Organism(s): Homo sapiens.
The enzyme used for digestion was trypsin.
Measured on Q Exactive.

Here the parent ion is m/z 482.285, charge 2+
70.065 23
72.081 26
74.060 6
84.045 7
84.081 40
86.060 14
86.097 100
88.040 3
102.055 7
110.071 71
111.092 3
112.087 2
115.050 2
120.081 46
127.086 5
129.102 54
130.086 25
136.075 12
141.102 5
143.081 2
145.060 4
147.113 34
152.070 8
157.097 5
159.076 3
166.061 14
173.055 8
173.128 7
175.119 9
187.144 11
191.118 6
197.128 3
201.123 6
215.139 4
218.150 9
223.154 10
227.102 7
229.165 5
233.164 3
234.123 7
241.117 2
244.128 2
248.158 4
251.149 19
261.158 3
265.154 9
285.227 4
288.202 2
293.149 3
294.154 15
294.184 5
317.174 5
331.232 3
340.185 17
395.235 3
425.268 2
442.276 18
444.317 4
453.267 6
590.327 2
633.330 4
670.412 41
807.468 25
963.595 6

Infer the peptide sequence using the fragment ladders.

Precursor neutral mass is 962.555 Da (m/z 482.285, charge state 2+).

With water plus a proton (19.018) as the starting point, the y ladder from the C-terminus reads:
y1 147.113: +128.095 = K
y2 218.150: +71.037 = A
y3 331.232: +113.082 = L/I
y4 444.317: +113.085 = L/I
y6 670.412: +226.095 = a gap consistent with E + P
y7 807.468: +137.056 = H
From the last y ion up to MH+: 156.09 = a gap consistent with R, or G + V

b ladder, starting at 1.007 for a proton, read from the N-terminus:
b? 157.097: +156.090 = a gap consistent with R, or G + V
b? 294.154: +137.057 = H
b? 633.330: +339.176 = a gap, left open
Delta mass, final b ion to full peptide (MH+ minus water): 312.22 = a mass that would fit R + R

Sequence with mass gaps: <gap 156.090>H<gap 226.095>LLAK. L = Leu or Ile.

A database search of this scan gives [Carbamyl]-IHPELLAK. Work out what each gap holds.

[Carbamyl]-I weighs 156.090, for the gap of 156.090.
PE weighs 226.095, for the gap of 226.095.
Total: 962.555 Da calculated, 962.555 Da from the precursor.

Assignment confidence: fairly high, 90%
Fragment annotation: [(70.065, "imm. P"), (84.045, "imm. E-H2O"), (84.081, "imm. K-NH3"), (86.097, "imm. L/I"), (102.055, "imm. E"), (110.071, "imm. H"), (129.102, "a1"), (130.086, "y1-NH3"), (147.113, "y1"), (157.097, "b1"), (201.123, "y2-NH3"), (218.150, "y2"), (227.102, "internal-PE"), (294.154, "b2"), (317.174, "b5 2+"), (331.232, "y3"), (340.185, "internal-PEL"), (395.235, "y7-H2O 2+"), (444.317, "y4"), (453.267, "internal-PELL"), (633.330, "b5"), (670.412, "y6"), (807.468, "y7")]